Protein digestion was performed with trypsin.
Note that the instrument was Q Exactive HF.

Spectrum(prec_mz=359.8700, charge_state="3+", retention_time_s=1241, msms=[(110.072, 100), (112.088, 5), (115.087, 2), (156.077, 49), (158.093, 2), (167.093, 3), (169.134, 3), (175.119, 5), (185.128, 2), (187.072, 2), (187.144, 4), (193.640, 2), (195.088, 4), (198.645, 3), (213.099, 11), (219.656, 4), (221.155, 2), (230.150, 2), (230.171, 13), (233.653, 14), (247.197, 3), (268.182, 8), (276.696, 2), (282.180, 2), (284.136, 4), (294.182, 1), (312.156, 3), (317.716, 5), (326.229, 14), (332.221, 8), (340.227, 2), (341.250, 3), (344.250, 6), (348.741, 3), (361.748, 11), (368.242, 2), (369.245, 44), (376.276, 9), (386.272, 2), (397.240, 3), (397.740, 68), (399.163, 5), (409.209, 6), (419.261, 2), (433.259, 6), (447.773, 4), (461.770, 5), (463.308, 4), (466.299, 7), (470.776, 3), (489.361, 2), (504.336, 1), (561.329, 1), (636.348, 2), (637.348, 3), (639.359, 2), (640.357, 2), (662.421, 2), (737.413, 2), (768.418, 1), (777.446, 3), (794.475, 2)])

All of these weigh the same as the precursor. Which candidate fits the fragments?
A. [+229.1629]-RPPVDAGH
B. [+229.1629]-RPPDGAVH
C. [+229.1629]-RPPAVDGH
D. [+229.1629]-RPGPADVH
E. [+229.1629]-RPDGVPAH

Candidate A. Compare the matched b and y ions: 11 for A, 4 for B, 6 for C, 4 for D and 4 for E.

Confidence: probable
Peak annotations: 110.07 (immonium H), 112.09 (immonium R-NH3), 156.08 (y1), 187.07 (internal DA), 193.64 (b1++), 195.09 (y2-H2O), 213.10 (y2), 230.17 (whole tag), 233.65 (b2-NH3++), 282.18 (b3-NH3++), 284.14 (y3), 294.18 (internal PPV), 312.16 (internal PVD), 340.23 (b4++), 386.27 (b1), 397.74 (b5++), 399.16 (y4), 409.21 (internal PPVD), 433.26 (b6++), 461.77 (b7++), 466.30 (b2-NH3), 662.42 (b4-NH3), 777.45 (b5-NH3), 794.48 (b5)